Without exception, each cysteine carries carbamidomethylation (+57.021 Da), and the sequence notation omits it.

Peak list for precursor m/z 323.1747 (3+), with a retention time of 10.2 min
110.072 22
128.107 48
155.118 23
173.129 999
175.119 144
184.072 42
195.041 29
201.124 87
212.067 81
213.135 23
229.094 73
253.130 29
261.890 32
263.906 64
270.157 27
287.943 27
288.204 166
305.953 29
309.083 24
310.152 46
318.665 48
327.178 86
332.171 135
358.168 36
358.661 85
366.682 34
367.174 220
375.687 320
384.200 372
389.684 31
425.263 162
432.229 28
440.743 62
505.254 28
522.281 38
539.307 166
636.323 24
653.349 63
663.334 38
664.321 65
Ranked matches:
1) SLNNNHLR [0.99]
Molecular formula: C39H66N16O13
Calculated mass: 966.4995 Da
Intensity explained: 72%
Cleavages seen: 7 of 7
Taxon: Homo sapiens
Peak annotations:
110.072	immonium H
173.129	a2
175.119	y1
201.124	b2
213.135	y3^2+
229.094	int NN
270.157	y4^2+
288.204	y2
318.665	y5-17^2+
327.178	y5^2+
375.687	y6-17^2+
384.200	y6^2+
425.263	y3
432.229	y7-17^2+
440.743	y7^2+
522.281	y4-17
539.307	y4
636.323	y5-17
653.349	y5

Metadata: The sample analysed here came from Homo sapiens. The data were collected using HCD fragmentation.